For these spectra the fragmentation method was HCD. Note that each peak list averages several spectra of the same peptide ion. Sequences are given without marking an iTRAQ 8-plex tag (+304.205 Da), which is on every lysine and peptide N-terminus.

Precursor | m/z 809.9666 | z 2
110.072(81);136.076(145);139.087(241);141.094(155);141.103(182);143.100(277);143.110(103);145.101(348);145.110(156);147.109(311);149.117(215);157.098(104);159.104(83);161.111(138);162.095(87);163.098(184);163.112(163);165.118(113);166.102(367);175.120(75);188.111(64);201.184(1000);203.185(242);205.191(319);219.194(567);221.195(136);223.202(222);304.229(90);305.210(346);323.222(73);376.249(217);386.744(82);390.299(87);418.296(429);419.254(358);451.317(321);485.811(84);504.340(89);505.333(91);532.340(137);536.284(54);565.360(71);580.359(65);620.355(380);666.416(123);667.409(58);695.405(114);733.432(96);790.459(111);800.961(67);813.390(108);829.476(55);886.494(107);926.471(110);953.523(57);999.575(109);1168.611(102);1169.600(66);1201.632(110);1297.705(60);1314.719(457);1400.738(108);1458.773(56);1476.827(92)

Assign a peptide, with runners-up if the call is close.
LSDLGYTNK
Confidence: 99%
Lower-ranked matches: none in contention

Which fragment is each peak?
451.32 -> y(1) +K | 565.36 -> y(2) +N | 829.48 -> y(4) +YT | 886.49 -> y(5) +G | 999.58 -> y(6) +L | 1201.63 -> y(8) +SD | 418.30 -> b(1) +L | 620.36 -> b(3) +SD | 733.43 -> b(4) +L | 790.46 -> b(5) +G | 953.52 -> b(6) +Y | 1168.61 -> b(8) +TN | 390.30 -> a(1) | 800.96 -> precursor-H2O^2 | 136.08 -> immonium Y | 305.21 -> intact tag | 1169.60 -> b(8) isotope

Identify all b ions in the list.
b1, b3, b4, b5, b6 and b8.